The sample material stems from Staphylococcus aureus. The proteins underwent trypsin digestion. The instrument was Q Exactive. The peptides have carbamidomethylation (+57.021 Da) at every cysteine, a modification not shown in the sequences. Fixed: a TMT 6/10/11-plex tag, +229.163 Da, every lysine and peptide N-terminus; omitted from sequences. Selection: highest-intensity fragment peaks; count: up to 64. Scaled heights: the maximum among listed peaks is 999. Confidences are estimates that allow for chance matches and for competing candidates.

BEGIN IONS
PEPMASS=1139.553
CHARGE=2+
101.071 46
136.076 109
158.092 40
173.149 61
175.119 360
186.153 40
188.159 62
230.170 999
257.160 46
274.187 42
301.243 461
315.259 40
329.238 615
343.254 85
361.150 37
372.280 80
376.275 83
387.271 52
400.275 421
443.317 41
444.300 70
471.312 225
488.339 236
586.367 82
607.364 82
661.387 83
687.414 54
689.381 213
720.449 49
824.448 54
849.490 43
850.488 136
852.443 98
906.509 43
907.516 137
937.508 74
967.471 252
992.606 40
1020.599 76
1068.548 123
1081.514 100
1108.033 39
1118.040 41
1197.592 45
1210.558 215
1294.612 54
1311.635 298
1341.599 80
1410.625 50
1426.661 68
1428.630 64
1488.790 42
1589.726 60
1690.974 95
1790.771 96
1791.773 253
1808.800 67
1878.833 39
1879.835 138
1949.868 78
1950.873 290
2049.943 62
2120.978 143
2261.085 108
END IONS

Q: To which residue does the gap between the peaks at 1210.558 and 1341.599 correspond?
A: The gap comes to 131.041. The residue that fits is methionine (M), residue mass 131.040.

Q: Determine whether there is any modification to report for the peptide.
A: Affirmative: dioxidation on W4.

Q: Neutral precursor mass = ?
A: Computed: 2277.091 Da. Method: (m/z − 1.00728) × 2.

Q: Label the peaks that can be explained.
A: y1 +R at 175.119, y2 +V at 274.187, y3 +L at 387.271, y5 +AQ at 586.367, y6 +T at 687.414, y8 +SY at 937.508, y9 +M at 1068.548, y10 +E at 1197.592, y11 +N at 1311.635, y12 +D at 1426.661, y13 +Y at 1589.726, y15 +AW[+31.9898] at 1878.833, y16 +A at 1949.868, b1 +V at 329.238, b2 +A at 400.275, b3 +A at 471.312, b4 +W[+31.9898] at 689.381, b5 +Y at 852.443, b6 +D at 967.471, b7 +N at 1081.514, b8 +E at 1210.558, b9 +M at 1341.599, b10 +S at 1428.630, y1-NH3 at 158.092, y2-NH3 at 257.160, y11-NH3 at 1294.612, y14-NH3 at 1790.771, b10-H2O at 1410.625, a1 at 301.243, a2 at 372.280, a3 at 443.317, a4 at 661.387, a5 at 824.448, int. AAW[+31.9898] at 361.150, Imm-Q at 101.071, Imm-Y at 136.076, intact tag at 230.170

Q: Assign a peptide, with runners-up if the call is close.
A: VAAW[+31.9898]YDNEMSYTAQLVR, probable, 90%

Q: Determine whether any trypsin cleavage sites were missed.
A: Zero missed sites.

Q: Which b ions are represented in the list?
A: b1, b2, b3, b4, b5, b6, b7, b8, b9 and b10.